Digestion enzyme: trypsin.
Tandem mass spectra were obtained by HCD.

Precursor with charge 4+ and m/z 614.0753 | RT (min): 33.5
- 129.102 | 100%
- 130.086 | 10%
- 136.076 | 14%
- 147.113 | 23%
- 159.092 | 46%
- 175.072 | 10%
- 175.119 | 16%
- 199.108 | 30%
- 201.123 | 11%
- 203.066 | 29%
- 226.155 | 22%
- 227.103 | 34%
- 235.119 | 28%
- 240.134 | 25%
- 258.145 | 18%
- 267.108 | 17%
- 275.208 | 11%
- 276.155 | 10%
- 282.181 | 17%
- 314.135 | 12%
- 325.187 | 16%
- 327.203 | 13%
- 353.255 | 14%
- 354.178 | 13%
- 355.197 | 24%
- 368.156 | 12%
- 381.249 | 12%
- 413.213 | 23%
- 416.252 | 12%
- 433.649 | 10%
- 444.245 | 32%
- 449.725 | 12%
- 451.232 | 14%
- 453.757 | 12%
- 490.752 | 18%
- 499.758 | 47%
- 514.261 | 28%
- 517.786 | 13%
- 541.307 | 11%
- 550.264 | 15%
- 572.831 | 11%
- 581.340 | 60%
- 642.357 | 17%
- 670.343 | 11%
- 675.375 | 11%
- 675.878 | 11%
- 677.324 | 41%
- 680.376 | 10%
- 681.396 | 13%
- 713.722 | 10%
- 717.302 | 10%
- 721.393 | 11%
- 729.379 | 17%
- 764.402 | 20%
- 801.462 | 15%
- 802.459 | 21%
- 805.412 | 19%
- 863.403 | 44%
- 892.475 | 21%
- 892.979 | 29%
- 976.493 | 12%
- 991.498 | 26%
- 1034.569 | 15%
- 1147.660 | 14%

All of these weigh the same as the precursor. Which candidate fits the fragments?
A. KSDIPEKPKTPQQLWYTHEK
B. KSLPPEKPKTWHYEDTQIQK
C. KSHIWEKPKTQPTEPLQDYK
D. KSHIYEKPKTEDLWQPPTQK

Selected: A, KSDIPEKPKTPQQLWYTHEK. Matching b and y ions: 11 for A, 1 for B, 1 for C and 1 for D.

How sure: 99%
Fragment annotation: 129.102 y1-H2O | 130.086 y1-NH3 | 136.076 immonium Y | 147.113 y1 | 159.092 immonium W | 199.108 b2-NH3 | 258.145 y2-H2O | 276.155 y2 | 314.135 b3-NH3 | 327.203 internal PKT | 354.178 internal PQQ | 355.197 internal PEK | 368.156 internal THE | 413.213 y3 | 416.252 a4 | 444.245 b4 | 514.261 y4 | 670.343 b6 | 675.375 b12++ | 675.878 b12++ iso1 | 677.324 y5 | 680.376 internal PKTPQQ | 681.396 internal PEKPKT | 863.403 y6 | 892.475 y14++ | 892.979 y14++ iso1 | 976.493 y7